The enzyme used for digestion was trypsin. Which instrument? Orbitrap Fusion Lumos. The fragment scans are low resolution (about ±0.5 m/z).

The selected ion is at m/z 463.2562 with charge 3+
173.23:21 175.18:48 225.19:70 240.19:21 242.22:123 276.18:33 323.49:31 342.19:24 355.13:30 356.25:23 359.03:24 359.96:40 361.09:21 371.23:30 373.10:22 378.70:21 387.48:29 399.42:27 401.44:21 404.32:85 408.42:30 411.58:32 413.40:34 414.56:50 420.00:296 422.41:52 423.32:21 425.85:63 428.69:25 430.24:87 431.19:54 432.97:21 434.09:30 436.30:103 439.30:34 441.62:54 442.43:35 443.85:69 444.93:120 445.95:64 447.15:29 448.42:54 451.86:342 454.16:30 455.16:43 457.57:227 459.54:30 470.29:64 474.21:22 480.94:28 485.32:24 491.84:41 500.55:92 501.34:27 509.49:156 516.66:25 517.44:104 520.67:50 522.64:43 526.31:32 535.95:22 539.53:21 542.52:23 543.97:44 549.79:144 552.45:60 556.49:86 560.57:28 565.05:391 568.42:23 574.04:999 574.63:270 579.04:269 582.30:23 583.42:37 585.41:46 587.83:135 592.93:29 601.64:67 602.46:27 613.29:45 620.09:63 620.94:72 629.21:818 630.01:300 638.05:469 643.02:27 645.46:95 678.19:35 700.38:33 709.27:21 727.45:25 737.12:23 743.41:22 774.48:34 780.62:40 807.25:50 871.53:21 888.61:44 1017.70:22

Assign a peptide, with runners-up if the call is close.
LQEENEKLKTR [confident]

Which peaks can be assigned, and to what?
y1 = 175.18, b2-NH3 = 225.19, b2 = 242.22, y2 = 276.18, b3 = 371.23, y3 = 404.32, y7++ = 444.93, prec-H2O+++ = 457.57, y8-H2O++ = 500.55, y8++ = 509.49, y4 = 517.44, y9-H2O++ = 565.05, y9++ = 574.04, y10++ = 638.05, y5 = 645.46, b6 = 743.41, y6 = 774.48, y7 = 888.61, y8 = 1017.70